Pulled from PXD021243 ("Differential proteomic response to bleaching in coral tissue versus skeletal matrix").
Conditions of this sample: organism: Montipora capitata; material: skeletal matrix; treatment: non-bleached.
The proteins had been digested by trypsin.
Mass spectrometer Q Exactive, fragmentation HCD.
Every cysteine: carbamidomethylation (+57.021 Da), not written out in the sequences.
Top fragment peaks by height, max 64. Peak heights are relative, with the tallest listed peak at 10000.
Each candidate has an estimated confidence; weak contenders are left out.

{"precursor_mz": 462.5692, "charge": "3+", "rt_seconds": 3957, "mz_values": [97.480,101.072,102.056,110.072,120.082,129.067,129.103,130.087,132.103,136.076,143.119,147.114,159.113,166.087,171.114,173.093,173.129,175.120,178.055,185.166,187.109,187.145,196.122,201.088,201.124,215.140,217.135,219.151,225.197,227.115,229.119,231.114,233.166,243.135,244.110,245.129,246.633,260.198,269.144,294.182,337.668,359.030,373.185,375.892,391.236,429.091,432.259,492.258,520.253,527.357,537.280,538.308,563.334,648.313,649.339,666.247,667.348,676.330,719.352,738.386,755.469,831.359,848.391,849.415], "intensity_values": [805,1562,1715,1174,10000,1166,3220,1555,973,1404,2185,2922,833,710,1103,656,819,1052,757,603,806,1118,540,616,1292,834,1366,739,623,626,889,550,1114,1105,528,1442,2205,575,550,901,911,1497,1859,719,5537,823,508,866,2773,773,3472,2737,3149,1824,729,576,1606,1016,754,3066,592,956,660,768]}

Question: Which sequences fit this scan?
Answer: SREFQAEFPFK
How sure: 99%

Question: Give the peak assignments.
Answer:
101.072 imm(Q)
102.056 imm(E)
120.082 imm(F)
129.103 y1-H2O+
130.087 y1-NH3+
147.114 y1+
173.093 internal-AE-CO
196.122 y3++
201.088 internal-AE
217.135 internal-FP-CO
227.115 b2-NH3+
245.129 internal-FP
294.182 y2+
373.185 b3+
391.236 y3+
492.258 a4+
520.253 b4+
538.308 y4+
648.313 b5+
649.339 y5-H2O+
667.348 y5+
719.352 b6+
738.386 y6+
831.359 b7-NH3+
848.391 b7+
849.415 y7-NH3+

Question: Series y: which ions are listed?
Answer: y1, y2, y3, y4, y5 and y6.

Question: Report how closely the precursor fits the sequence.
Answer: Error +5.9 ppm vs. calculated m/z 462.5665.

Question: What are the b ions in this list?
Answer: b3, b4, b5, b6 and b7.